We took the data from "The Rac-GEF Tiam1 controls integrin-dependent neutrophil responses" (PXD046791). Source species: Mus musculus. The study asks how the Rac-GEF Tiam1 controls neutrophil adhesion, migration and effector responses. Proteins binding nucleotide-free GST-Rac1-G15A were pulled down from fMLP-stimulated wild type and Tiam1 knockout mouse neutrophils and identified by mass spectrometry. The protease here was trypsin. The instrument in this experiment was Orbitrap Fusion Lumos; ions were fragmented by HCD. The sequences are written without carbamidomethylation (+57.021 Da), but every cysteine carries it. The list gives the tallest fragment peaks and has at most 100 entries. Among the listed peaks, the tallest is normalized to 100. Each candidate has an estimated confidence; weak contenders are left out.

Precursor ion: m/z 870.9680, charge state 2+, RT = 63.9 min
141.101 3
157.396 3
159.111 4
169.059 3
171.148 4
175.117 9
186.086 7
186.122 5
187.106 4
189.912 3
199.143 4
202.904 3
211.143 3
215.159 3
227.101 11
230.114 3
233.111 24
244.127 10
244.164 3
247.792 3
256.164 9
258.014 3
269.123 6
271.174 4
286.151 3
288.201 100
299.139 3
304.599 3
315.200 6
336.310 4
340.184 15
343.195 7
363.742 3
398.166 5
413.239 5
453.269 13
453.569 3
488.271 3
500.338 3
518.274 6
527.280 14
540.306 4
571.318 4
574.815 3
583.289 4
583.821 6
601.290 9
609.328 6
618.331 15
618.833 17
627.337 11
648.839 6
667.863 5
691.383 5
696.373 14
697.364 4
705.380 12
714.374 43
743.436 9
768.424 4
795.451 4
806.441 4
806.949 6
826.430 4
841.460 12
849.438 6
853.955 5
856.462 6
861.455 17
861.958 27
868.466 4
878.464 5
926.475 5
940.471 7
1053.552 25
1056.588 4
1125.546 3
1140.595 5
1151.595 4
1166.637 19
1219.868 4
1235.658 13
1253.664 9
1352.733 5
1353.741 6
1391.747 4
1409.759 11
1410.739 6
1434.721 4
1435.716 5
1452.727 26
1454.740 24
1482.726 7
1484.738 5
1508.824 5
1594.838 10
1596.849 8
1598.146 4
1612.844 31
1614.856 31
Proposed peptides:
1. GQTEGKIPELLSVGVVD 99%
Calculated mass: 1739.9305 Da
Protein: Leukocyte elastase inhibitor A (Serpinb1a, Q9D154)
Specificity: one end was not made by the enzyme
Residues the ladder does not order: G1-Q2, T3-K6, P8-E9, V16-D17
Assignments: b2-NH3 = 169.059 | b2 = 186.086 | y2 = 233.111 | int SVG = 244.127 | int VGV = 256.164 | b3-H2O = 269.123 | int IPE = 340.184 | int SVGV = 343.195 | b4-H2O = 398.166 | int IPEL = 453.269 | y5 = 488.271 | b10-H2O²⁺ = 518.274 | b10²⁺ = 527.280 | b11-H2O²⁺ = 574.815 | b11²⁺ = 583.821 | b6 = 601.290 | b12-H2O²⁺ = 618.331 | b12-H2O²⁺ M+1 = 618.833 | b12²⁺ = 627.337 | b13-H2O²⁺ = 667.863 | b14²⁺ = 705.380 | b7 = 714.374 | b16-H2O²⁺ = 795.451 | precursor-H2O²⁺ = 861.958 | b9 = 940.471 | b10 = 1053.552 | b11 = 1166.637 | b12-H2O = 1235.658 | b12 = 1253.664 | b13 = 1352.733 | b13 M+1 = 1353.741 | b14-H2O = 1391.747 | b14 = 1409.759 | b15 = 1508.824